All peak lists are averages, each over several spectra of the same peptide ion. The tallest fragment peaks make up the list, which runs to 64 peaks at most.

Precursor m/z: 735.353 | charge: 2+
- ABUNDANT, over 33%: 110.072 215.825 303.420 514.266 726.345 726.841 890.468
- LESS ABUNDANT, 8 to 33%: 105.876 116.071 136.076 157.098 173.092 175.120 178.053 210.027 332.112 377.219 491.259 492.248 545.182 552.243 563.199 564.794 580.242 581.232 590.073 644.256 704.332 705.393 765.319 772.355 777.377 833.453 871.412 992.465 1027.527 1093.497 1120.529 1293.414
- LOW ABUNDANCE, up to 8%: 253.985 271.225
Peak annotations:
| m/z | ion |
|---|---|
| 110.072 | H immonium |
| 175.120 | y(1) |
| 377.219 | y(3) |
| 491.259 | y(4) |
| 514.266 | y(9)++ |
| 552.243 | a(5) |
| 564.794 | y(10)++ |
| 580.242 | b(5) |
| 705.393 | y(6) |
| 726.345 | precursor-H2O++ |
| 726.841 | precursor-NH3++ |
| 765.319 | b(7) |
| 833.453 | y(7) |
| 890.468 | y(8) |
| 1027.527 | y(9) |
| 1093.497 | b(10) |
Proposed peptide: Q[-17.0265]ETTHGQTINTTR
Match confidence: 0.99
Modifications: cyclisation to pyroglutamate on Q1 | Molecular formula: C59H96N20O24 | Theoretical neutral mass: 1468.6906 Da | Order not fixed by the main ion series: Q1-T3, T8-I9

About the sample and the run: Organism(s): Escherichia coli. The technique used to fragment the peptides was HCD.